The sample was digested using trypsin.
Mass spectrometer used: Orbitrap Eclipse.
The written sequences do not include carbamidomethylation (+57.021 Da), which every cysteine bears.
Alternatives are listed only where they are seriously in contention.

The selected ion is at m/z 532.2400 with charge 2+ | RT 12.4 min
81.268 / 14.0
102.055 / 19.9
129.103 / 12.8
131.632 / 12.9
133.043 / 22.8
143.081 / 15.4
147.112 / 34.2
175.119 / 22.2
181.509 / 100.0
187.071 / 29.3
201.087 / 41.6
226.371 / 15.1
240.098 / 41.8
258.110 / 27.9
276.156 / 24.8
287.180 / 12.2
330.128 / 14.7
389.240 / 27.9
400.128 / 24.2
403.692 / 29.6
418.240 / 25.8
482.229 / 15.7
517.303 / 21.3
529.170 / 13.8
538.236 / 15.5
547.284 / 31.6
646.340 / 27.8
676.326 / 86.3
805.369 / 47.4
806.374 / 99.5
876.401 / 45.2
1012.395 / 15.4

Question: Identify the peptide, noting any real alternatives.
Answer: EQCEQLEK
Match confidence: confident, 99%

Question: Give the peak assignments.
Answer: y1 (147.112) | y2 (276.156) | y3 (389.240) | y4 (517.303) | y5 (646.340) | y6 (806.374) | y6²⁺ (403.692) | b2 (258.110) | y1-H2O (129.103) | b2-H2O (240.098) | b3-H2O (400.128) | b4-H2O (529.170) | a1 (102.055) | imm(C(cam)) (133.043)
Looks chimeric with: ADAEEEAATR (2+), giving y1 (175.119) | b2 (187.071) | y4 (418.240) | y5 (547.284) | y6 (676.326) | y7 (805.369)